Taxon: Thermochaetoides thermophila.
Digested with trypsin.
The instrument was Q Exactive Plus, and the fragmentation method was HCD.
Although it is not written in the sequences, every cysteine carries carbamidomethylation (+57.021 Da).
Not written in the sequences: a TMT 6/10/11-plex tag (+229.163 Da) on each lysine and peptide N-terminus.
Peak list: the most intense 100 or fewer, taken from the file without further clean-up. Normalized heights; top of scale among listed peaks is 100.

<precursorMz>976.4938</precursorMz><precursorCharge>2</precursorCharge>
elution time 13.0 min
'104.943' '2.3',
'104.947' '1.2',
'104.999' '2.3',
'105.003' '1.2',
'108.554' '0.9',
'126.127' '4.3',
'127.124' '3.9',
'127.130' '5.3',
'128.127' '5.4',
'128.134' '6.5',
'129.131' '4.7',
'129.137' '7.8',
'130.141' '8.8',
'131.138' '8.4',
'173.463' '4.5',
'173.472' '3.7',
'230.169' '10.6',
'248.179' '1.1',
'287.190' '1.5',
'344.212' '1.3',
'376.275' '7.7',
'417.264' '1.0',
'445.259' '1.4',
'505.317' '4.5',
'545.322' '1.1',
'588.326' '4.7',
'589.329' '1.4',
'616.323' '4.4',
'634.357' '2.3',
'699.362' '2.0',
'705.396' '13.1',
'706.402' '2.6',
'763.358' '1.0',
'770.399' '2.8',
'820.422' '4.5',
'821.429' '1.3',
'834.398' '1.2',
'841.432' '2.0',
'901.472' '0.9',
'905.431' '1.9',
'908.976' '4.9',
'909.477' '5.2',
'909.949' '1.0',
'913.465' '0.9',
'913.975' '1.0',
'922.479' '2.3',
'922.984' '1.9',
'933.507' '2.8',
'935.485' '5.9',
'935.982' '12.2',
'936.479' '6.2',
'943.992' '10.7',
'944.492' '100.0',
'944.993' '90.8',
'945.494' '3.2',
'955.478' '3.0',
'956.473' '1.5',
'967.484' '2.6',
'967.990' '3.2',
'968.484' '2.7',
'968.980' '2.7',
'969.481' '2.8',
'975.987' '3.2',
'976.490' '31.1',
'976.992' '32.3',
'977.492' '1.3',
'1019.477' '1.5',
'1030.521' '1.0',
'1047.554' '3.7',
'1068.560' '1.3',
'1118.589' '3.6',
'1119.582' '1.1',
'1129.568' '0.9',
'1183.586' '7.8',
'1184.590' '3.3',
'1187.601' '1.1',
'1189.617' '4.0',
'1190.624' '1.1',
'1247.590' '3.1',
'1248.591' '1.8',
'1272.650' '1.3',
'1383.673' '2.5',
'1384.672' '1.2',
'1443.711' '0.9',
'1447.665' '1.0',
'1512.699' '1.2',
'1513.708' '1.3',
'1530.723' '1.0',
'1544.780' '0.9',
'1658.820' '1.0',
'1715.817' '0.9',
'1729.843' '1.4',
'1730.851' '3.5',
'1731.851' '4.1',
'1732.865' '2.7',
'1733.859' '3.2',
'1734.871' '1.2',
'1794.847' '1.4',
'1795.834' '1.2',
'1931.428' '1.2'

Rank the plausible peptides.
  GGTGNM[Oxidation]AANLDAEEK, 0.99

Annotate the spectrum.
126.127 -> reporter ion, 127.124 -> reporter ion, 127.130 -> reporter ion, 128.127 -> reporter ion, 128.134 -> reporter ion, 129.131 -> reporter ion, 129.137 -> reporter ion, 130.141 -> reporter ion, 131.138 -> reporter ion, 230.169 -> whole tag, 287.190 -> b1, 344.212 -> b2, 376.275 -> y1, 417.264 -> a3, 445.259 -> b3, 505.317 -> y2, 588.326 -> a5, 589.329 -> a5 13C, 616.323 -> b5, 634.357 -> y3, 699.362 -> b6-CH4SO, 705.396 -> y4, 706.402 -> y4 13C, 763.358 -> b6, 770.399 -> b7-CH4SO, 820.422 -> y5, 821.429 -> y5 13C, 834.398 -> b7, 841.432 -> b8-CH4SO, 905.431 -> b8, 933.507 -> y6, 944.492 -> precursor-CH4SO++, 944.993 -> precursor-CH4SO++ 13C, 945.494 -> precursor-CH4SO++ 13C2, 955.478 -> b9-CH4SO, 956.473 -> b9-CH4SO 13C, 967.484 -> precursor-H2O++, 967.990 -> precursor-H2O++ 13C, 968.484 -> precursor-H2O++ 13C2, 968.980 -> precursor-H2O++ 13C3, 976.490 -> precursor++, 976.992 -> precursor++ 13C, 977.492 -> precursor++ 13C2, 1019.477 -> b9, 1030.521 -> y7-NH3, 1047.554 -> y7, 1068.560 -> b10-CH4SO, 1118.589 -> y8, 1183.586 -> b11-CH4SO, 1184.590 -> b11-CH4SO 13C, 1189.617 -> y9, 1190.624 -> y9 13C, 1247.590 -> b11, 1248.591 -> b11 13C, 1383.673 -> b13-CH4SO, 1384.672 -> b13-CH4SO 13C, 1447.665 -> b13, 1512.699 -> b14-CH4SO, 1513.708 -> b14-CH4SO 13C, 1544.780 -> y13-CH4SO